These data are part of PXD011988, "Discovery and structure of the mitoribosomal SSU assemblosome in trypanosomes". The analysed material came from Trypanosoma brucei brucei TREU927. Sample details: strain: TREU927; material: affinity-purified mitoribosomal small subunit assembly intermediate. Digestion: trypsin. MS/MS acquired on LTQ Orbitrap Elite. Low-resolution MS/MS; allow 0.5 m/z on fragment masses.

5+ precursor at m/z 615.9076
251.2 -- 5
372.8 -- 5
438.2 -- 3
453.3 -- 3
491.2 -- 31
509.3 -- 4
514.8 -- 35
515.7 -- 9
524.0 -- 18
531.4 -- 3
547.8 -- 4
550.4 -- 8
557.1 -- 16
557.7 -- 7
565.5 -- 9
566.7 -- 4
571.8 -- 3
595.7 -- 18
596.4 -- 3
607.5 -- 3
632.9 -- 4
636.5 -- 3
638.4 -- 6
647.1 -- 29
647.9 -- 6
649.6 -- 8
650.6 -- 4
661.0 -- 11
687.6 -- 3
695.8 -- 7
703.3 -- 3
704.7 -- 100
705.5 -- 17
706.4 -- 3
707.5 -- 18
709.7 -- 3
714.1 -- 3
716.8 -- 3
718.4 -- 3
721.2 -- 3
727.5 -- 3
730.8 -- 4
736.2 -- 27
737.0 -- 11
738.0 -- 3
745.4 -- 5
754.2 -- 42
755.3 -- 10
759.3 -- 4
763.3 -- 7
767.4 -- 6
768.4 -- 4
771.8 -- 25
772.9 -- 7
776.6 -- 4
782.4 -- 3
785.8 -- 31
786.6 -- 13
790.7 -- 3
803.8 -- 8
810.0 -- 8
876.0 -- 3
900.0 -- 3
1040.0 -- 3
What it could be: unassigned
Measured neutral mass: 3074.502 Da